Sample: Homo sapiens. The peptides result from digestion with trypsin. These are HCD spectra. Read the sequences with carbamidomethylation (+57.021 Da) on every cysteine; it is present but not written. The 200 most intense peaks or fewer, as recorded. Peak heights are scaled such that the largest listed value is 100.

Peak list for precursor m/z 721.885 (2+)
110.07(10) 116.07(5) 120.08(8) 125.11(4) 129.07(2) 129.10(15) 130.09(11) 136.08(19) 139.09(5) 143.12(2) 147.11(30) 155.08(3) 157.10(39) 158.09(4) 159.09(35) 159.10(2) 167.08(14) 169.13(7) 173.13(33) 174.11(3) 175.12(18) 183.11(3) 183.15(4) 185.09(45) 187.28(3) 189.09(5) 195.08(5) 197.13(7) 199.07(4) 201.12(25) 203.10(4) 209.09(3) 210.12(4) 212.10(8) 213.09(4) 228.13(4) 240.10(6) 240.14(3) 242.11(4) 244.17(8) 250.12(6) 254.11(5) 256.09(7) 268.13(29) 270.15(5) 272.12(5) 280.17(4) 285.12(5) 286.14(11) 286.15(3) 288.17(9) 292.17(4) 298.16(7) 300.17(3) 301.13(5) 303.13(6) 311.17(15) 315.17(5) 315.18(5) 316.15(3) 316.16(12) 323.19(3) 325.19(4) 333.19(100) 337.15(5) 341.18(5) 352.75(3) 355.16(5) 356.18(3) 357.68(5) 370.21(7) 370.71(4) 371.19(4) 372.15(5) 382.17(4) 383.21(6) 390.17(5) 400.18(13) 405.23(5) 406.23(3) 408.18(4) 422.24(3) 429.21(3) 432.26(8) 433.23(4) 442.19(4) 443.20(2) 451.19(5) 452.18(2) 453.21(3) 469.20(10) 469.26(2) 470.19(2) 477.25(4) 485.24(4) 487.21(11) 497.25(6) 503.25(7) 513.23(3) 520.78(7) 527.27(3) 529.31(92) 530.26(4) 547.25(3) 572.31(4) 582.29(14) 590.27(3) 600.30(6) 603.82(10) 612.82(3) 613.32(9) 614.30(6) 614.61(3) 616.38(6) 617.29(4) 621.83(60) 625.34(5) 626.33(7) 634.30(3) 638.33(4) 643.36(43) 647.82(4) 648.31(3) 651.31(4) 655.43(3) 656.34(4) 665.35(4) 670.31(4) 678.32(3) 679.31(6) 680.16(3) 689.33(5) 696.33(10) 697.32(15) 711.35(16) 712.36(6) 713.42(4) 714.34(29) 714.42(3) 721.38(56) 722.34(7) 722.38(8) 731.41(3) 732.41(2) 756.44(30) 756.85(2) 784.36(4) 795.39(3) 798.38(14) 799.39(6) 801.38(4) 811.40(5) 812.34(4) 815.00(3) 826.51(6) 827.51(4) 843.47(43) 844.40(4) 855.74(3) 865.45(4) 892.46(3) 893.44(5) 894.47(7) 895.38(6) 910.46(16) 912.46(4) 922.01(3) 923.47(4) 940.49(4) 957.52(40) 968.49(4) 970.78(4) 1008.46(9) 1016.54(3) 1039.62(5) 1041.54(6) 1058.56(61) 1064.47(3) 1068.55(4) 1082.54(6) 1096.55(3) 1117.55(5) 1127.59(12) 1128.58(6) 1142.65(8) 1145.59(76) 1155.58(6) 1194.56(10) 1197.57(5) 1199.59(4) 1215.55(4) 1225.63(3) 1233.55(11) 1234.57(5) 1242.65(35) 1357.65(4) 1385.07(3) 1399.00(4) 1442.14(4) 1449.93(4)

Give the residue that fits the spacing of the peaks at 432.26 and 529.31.
The gap is 97.05, which matches proline (P), residue mass 97.05.

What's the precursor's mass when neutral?
It is 1441.755 Da, since (m/z − 1.00728) × 2 gives that value.

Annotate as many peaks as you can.
y1+	147.11
y2+	333.19
y3+	432.26
y4+	529.31
y5+	643.36
y6+	756.44
y7+	843.47
y7++	422.24
y8+	957.52
y9+	1058.56
y10+	1145.59
y11+	1242.65
y11++	621.83
y12++	665.35
b2+	201.12
b6+	600.30
y1-H2O+	129.10
y1-NH3+	130.09
y2-H2O+	315.18
y2-NH3+	316.16
y5-NH3+	626.33
y6-NH3++	370.21
y8-NH3+	940.49
y9-NH3+	1041.54
y9-H2O++	520.78
y10-H2O+	1127.59
y11-NH3+	1225.63
y11-H2O++	612.82
y11-NH3++	613.32
y12-H2O++	656.34
b2-H2O+	183.11
b3-H2O+	280.17
b6-H2O+	582.29
a2+	173.13
a6+	572.31
internal SP-CO	157.10
internal SP-H2O	167.08
internal PV-CO	169.13
internal SP	185.09
internal ST	189.09
internal PV	197.13
internal NP	212.10
internal IN	228.13
internal SPS-H2O	254.11
internal PST-H2O	268.13
internal SPS	272.12
internal STN-H2O	285.12
internal PST	286.14
internal VW	286.15
internal STN	303.13
internal NPV	311.17
internal NSI	315.17
internal INP	325.19
internal PVW	383.21
internal PSTN	400.18
internal NSIN	429.21
internal PSTNS	487.21
internal NPVW	497.25
Imm-W	159.09
y6-NH3++ M+1	370.71

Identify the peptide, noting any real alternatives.
LSPSTNSINPVWK (confident, 99%)

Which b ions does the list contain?
b2 and b6.

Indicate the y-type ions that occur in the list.
y1, y2, y3, y4, y5, y6, y7, y8, y9, y10, y11 and y12.